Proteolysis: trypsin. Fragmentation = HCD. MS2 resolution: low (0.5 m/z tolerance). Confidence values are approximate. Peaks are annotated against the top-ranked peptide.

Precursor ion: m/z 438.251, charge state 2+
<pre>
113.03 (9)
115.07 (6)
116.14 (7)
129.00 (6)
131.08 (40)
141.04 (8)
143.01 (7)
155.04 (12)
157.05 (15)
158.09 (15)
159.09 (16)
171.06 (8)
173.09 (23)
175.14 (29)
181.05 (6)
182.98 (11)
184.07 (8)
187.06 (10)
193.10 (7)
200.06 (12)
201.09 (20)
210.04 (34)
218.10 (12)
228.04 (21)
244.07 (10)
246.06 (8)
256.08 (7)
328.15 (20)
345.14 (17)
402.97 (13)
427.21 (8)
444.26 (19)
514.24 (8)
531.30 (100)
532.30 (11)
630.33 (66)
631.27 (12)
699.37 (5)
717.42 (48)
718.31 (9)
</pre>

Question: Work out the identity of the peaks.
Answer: 175.14 y1, 444.26 y4, 531.30 y5, 630.33 y6, 717.42 y7, 159.09 b1, 246.06 b2, 157.05 y1-18, 158.09 y1-17, 427.21 y4-17, 699.37 y7-18, 228.04 b2-18, 131.08 a1, 218.10 a2, 328.15 y3-17 or b3-17, 345.14 b3 or y3, 532.30 y5+i, 631.27 y6+i, 718.31 y7+i

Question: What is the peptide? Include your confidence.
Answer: [Carbamidomethyl]-TSVSVGLR
Probability: 0.90
Runners-up: -

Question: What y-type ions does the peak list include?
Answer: y1, y4, y5, y6 and y7.

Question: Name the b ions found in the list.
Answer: b1 and b2.

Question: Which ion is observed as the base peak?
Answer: That's y5 at m/z 531.30, in other words the last 5 residues (SVGLR), charge 1+.

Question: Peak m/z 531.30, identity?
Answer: The ion at m/z 531.30 is y5, corresponding to the last 5 residues (SVGLR), charge 1+.